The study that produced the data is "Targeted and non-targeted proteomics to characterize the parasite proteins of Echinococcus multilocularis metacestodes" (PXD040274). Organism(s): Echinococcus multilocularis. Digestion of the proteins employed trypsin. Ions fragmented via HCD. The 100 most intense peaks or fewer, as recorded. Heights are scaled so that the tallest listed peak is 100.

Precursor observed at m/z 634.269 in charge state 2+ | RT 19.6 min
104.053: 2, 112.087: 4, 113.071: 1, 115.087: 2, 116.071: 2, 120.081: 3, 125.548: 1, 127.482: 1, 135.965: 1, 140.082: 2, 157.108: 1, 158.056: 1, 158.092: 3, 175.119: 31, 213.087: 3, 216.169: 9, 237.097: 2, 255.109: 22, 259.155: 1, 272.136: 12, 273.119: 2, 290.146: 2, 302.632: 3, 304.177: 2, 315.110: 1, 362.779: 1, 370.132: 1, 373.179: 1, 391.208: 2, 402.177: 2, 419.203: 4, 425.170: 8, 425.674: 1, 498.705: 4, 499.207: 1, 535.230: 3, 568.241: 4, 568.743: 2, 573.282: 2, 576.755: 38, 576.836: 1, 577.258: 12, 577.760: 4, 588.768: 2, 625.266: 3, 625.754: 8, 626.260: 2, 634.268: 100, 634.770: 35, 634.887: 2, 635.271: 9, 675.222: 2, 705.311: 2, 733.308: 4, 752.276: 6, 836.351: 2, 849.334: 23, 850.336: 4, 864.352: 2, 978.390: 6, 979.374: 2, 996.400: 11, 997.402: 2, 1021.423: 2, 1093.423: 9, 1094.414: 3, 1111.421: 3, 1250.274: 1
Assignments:
immonium M 104.053
immonium R-NH3 112.087
immonium F 120.081
y1-H2O 157.108
y1-NH3 158.092
y1 175.119
b2-NH3 255.109
b2 272.136
y2-NH3 273.119
y2 290.146
RF internal 304.177
PGC[Carbamidomethyl] internal 315.110
a3 391.208
b3-NH3 402.177
b3 419.203
y7^2 425.170
y7^2 iso1 425.674
y8^2 498.705
y8^2 iso1 499.207
y4 535.230
y9-NH3^2 568.241
y9-NH3^2 iso1 568.743
b5 573.282
y9^2 576.755
y9^2 iso1 577.258
y9^2 iso2 577.760
prec-H2O^2 625.266
prec-NH3^2 625.754
prec-NH3^2 iso1 626.260
prec^2 634.268
prec^2 iso1 634.770
prec^2 iso2 635.271
PGC[Carbamidomethyl]MND internal 675.222
a6 705.311
b6 733.308
y6 752.276
a7 836.351
y7 849.334
y7 iso1 850.336
b7 864.352
b8 978.390
y8-NH3 979.374
y8 996.400
y8 iso1 997.402
b9 1093.423
Assignment: DRFPGC[Carbamidomethyl]MNDR (very strong, 99%)
Molecular formula: C50H78N18O17S2 | Intensity explained: 90% | Neutral mass: 1266.523 Da | Residues the ladder does not order: none